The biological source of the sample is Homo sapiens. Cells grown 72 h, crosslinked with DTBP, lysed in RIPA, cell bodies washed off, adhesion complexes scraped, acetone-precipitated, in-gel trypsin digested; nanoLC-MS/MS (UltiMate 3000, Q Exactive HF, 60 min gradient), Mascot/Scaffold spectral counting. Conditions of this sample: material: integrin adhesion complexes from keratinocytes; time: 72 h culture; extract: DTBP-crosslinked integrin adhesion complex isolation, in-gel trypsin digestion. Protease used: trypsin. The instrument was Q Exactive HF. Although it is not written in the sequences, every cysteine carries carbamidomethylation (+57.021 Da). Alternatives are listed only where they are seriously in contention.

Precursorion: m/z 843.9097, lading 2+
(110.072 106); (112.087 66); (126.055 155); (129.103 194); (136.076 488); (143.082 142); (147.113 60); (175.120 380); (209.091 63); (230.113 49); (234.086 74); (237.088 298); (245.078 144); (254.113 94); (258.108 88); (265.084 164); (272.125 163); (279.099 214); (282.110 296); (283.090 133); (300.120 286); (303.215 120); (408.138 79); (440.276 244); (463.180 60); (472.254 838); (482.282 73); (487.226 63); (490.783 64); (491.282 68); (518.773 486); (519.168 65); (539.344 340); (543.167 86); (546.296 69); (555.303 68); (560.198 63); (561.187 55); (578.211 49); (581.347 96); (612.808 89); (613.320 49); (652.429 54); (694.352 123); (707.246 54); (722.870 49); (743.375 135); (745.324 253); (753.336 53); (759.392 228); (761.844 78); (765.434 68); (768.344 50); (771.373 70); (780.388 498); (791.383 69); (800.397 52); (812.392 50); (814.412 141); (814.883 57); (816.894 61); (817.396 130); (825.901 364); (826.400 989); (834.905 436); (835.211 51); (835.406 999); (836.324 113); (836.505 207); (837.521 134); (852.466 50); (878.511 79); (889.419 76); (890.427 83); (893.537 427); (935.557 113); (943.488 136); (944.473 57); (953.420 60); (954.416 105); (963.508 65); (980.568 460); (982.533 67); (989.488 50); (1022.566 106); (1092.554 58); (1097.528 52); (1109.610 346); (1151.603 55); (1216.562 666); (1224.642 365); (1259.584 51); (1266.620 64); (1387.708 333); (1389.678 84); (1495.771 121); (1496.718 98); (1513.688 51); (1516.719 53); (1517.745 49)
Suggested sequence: [Acetyl]-QEYDESGPSIVHRK
Match confidence: 0.45
Not ruled out: anything else - 0.55
Assignments: 110.072 is H immonium | 112.087 is R-NH3 immonium | 129.103 is y1-H2O+ | 136.076 is Y immonium | 143.082 is a1+ | 147.113 is y1+ | 245.078 is int DE | 272.125 is a2+ | 279.099 is int YD | 282.110 is b2-H2O+ | 283.090 is b2-NH3+ | 300.120 is b2+ | 303.215 is y2+ | 440.276 is y3+ | 463.180 is b3+ | 490.783 is y9++ | 491.282 is y9++ isotope | 539.344 is y4+ | 546.296 is y10-H2O++ | 555.303 is y10++ | 560.198 is b4-H2O+ | 561.187 is b4-NH3+ | 578.211 is b4+ | 652.429 is y5+ | 694.352 is y12++ | 707.246 is b5+ | 761.844 is b13-H2O++ | 834.905 is parent-H2O++ | 835.406 is parent-NH3++ | 836.505 is y7+ | 893.537 is y8+ | 980.568 is y9+ | 1109.610 is y10+ | 1224.642 is y11+ | 1387.708 is y12+ | 1516.719 is y13+